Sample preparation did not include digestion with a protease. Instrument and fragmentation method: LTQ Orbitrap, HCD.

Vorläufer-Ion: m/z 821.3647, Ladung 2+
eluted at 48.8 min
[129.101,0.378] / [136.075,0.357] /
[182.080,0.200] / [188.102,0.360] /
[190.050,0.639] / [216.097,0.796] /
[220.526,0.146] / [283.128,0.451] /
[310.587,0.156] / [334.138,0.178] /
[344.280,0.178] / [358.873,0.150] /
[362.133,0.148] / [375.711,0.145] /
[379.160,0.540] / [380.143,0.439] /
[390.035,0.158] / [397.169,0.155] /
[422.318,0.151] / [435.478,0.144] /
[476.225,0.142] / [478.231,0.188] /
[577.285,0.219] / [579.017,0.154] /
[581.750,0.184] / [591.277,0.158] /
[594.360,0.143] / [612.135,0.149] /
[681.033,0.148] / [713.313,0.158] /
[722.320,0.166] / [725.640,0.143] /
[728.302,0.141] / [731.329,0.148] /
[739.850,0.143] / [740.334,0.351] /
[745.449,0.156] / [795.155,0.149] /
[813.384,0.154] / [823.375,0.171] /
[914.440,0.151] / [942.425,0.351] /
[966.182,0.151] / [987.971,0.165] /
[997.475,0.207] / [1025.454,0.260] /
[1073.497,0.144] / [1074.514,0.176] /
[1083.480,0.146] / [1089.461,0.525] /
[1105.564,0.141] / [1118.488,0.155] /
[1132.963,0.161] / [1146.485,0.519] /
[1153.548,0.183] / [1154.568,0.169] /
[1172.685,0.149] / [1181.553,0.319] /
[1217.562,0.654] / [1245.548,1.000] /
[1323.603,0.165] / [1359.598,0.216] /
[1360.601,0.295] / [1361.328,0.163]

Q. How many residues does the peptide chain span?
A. The peptide has 14 residues.

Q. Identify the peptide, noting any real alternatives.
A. GDFRYTTTM(ox)GVNTY, probability 0.99

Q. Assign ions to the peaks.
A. 1245.548 b11, 1217.562 a11, 379.160 y3-H2O, 1089.461 b9, 1146.485 b10, 283.128 y2, 380.143 y3-NH3, 136.075 immonium Y, 942.425 b8, 740.334 b6, 1181.553 b11-CH4SO, 1360.601 b12 13C, 1025.454 b9-CH4SO, 1359.598 b12, 182.080 y1, 478.231 y4-H2O, 823.375 b7-H2O, 722.320 b6-H2O, 397.169 y3, 1118.488 a10, 914.440 a8, 476.225 b4

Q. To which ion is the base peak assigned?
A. m/z 1245.548, ion b11, the first 11 residues (GDFRYTTTMGV), charge 1+.

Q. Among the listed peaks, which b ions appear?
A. b4, b6, b8, b9, b10, b11 and b12.

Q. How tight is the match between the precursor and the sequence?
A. From the calculated m/z, 821.3643, an error of +0.5 ppm follows.